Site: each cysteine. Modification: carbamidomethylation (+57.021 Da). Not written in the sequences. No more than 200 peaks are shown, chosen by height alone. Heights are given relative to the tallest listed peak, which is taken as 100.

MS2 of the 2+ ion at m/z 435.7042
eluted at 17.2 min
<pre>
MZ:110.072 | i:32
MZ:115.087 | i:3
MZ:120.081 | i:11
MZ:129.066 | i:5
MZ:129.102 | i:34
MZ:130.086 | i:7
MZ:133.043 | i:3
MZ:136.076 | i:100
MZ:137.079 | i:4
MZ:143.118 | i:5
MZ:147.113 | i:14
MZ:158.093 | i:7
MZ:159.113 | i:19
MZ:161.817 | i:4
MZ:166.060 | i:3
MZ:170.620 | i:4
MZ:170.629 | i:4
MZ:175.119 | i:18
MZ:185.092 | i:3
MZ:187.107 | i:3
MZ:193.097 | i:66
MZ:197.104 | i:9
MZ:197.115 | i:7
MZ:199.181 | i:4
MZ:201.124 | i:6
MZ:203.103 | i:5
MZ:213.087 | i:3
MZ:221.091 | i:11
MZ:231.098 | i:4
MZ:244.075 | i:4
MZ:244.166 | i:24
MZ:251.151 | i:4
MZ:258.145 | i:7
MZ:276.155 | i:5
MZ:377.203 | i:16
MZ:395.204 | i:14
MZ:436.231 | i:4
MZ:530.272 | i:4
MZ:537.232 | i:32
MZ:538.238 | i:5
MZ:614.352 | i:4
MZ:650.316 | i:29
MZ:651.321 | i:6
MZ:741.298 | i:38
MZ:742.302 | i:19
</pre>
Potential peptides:
1. GYLCTEK (99%)
Chemical formula: C37H59N9O13S | Intensity explained: 57% | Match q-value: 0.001 | Taxon: Homo sapiens | Observed mass: 869.394 Da | Peptide ends: one end was not made by the enzyme
Fragment matches: y(1)-H2O (129.102), y(1)-NH3 (130.086), Imm-C(cam) (133.043), Imm-Y (136.076), Imm-Y iso1 (137.079), y(1) (147.113), a(2) (193.097), internal-TE-CO (203.103), internal-TE-H2O (213.087), b(2) (221.091), internal-TE (231.098), y(2)-H2O (258.145), y(2) (276.155), y(3) (377.203), y(4) (537.232), y(4) iso1 (538.238), y(5) (650.316), y(5) iso1 (651.321)

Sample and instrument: The sample was prepared from Homo sapiens. Recorded for this sample: material: sputum. Protease: trypsin. Measured on Q Exactive HF.